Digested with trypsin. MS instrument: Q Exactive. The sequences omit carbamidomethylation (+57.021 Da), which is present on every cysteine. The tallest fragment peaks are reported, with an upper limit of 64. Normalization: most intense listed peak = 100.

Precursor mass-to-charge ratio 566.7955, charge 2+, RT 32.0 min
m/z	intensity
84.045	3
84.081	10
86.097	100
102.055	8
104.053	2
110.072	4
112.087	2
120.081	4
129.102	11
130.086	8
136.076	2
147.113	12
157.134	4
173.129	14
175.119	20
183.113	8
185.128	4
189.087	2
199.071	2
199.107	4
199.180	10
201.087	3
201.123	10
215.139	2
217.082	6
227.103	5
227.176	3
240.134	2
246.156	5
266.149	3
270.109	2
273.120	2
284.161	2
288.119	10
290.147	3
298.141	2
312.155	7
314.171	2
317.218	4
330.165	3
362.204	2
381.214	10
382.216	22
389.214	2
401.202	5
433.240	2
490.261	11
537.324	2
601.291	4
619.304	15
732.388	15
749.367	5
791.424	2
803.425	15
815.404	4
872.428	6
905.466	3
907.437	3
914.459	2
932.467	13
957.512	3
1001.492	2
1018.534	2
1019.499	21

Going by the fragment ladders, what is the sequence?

Precursor m/z 566.7955, charge 2+, neutral mass 1131.576 Da.

y series, C-terminal end first, starting from the mass of water plus a proton (19.018):
y1 175.119: +156.101 = R
y2 290.147: +115.028 = D
y3 389.214: +99.067 = V
y4 490.261: +101.047 = T
y5 619.304: +129.043 = E
y6 732.388: +113.084 = L/I
y7 803.425: +71.037 = A
y8 932.467: +129.042 = E
y9 1019.499: +87.032 = S
Beyond the last y ion, up to the whole peptide (MH+): 113.08 = L/I

The b ladder begins at 1.007 (a proton) and is read from the N-terminus:
b2 201.123: +200.116 = a gap that could be L/I + S, or T + V
b3 330.165: +129.042 = E
b4 401.202: +71.037 = A

Matched to ISEALETVDR, 1131.577 Da calc. Caveat: nothing in these steps tells L from I.

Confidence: almost certain
Peak assignments:
* 84.045 = imm E-H2O
* 86.097 = imm L/I
* 102.055 = imm E
* 112.087 = imm R-NH3
* 157.134 = internal AL-CO
* 173.129 = a2
* 175.119 = y1
* 183.113 = b2-H2O
* 185.128 = internal AL
* 189.087 = internal SE-CO
* 199.071 = internal SE-H2O
* 201.087 = internal EA
* 201.123 = b2
* 217.082 = internal SE
* 270.109 = internal SEA-H2O
* 273.120 = y2-NH3
* 288.119 = internal SEA
* 290.147 = y2
* 312.155 = b3-H2O
* 314.171 = internal EAL
* 330.165 = b3
* 389.214 = y3
* 401.202 = b4
* 490.261 = y4
* 601.291 = y5-H2O
* 619.304 = y5
* 732.388 = y6
* 803.425 = y7
* 914.459 = y8-H2O
* 932.467 = y8
* 1001.492 = y9-H2O
* 1019.499 = y9
Likely co-fragmented peptide: LLNSGTLAGTGK (2+, m/z 566.32): y1 147.113, b2 227.176, y4 362.204, y5 433.240, y9 791.424, y10 905.466